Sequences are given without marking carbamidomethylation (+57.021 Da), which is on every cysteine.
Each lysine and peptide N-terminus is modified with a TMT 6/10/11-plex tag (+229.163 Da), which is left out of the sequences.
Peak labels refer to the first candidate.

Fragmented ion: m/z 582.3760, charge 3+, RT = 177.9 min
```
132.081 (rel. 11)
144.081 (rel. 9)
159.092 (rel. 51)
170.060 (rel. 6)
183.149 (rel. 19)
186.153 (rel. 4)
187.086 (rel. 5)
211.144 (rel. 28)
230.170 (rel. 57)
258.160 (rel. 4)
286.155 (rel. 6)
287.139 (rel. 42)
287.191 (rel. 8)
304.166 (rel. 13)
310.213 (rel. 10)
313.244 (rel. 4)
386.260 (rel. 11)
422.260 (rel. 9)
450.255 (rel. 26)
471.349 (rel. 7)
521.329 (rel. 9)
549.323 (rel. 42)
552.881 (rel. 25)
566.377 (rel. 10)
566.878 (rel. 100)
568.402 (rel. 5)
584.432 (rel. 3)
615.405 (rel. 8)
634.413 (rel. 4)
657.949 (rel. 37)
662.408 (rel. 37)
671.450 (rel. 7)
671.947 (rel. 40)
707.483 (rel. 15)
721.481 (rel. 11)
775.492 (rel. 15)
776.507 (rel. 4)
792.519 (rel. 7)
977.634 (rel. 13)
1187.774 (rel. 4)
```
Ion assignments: 304.166 = y2+ | 287.191 = b1+ | 450.255 = b2+ | 549.323 = b3+ | 662.408 = b4+ | 775.492 = b5+ | 566.878 = b6++ | 615.405 = b7++ | 671.947 = b8++ | 721.481 = b9++ | 286.155 = y2-H2O+ | 422.260 = a2+ | 521.329 = a3+ | 634.413 = a4+ | 183.149 = int PL-CO | 211.144 = int PL | 310.213 = int PLV | 471.349 = int IK | 568.402 = int IKP | 584.432 = int IIK | 159.092 = imm(W) | 230.170 = intact tag
Best match: GYVIIKPLVWV
Confidence: 0.99
Close rivals: -
Molecular formula: C82[13C]8H143N15[15N]2O17
Calculated monoisotopic mass: 1744.1057 Da
Error: +0.3 ppm
Matched intensity: 70%
Bond coverage: 9 of 10
Source protein: Serum amyloid P-component (APCS, P02743)
Residues: 213-223
Organism: Homo sapiens
Order not shown by the fragments: W10-V11

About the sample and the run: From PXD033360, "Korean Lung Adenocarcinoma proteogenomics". Biological source: Homo sapiens. Sample conditions: material: lung tissue; clinical group: never-smoker lung adenocarcinoma without EGFR or ALK alteration; extract: tryptic peptides, high-pH reversed-phase fraction, global proteome; fraction: 11. Proteolysis was carried out with trypsin. Spectra were recorded on Q Exactive using HCD fragmentation.